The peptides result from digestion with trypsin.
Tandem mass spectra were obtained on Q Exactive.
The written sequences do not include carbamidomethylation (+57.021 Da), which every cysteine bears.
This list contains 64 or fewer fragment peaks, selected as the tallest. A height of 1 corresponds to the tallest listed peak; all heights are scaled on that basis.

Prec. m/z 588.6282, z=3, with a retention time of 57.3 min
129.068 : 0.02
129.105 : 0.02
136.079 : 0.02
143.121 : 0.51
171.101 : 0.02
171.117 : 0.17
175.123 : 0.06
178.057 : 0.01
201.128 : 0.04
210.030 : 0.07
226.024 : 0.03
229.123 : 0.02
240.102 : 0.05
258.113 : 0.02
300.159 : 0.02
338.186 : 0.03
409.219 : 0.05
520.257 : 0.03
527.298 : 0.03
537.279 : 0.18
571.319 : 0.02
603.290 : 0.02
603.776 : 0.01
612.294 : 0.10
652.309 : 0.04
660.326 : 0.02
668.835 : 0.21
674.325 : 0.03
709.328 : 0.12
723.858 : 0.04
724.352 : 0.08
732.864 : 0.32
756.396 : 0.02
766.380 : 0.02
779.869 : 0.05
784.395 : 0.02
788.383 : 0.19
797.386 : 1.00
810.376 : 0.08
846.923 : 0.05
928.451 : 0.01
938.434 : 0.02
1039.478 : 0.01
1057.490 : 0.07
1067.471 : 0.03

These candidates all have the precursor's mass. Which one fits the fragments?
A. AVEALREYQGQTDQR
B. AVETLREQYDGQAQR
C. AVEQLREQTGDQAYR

The answer is C, AVEQLREQTGDQAYR.

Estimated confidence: 99%
Fragment annotation: 300.159 -> b3, 338.186 -> y2, 409.219 -> y3, 520.257 -> y4-NH3, 527.298 -> internal-EQLR, 537.279 -> y4, 603.290 -> y10-H2O 2+, 603.776 -> y10-NH3 2+, 612.294 -> y10 2+, 652.309 -> y5, 660.326 -> y11-NH3 2+, 668.835 -> y11 2+, 709.328 -> y6, 723.858 -> y12-H2O 2+, 724.352 -> y12-NH3 2+, 732.864 -> y12 2+, 788.383 -> y13-H2O 2+, 797.386 -> y13 2+, 810.376 -> y7, 846.923 -> y14 2+, 938.434 -> y8, 1067.471 -> y9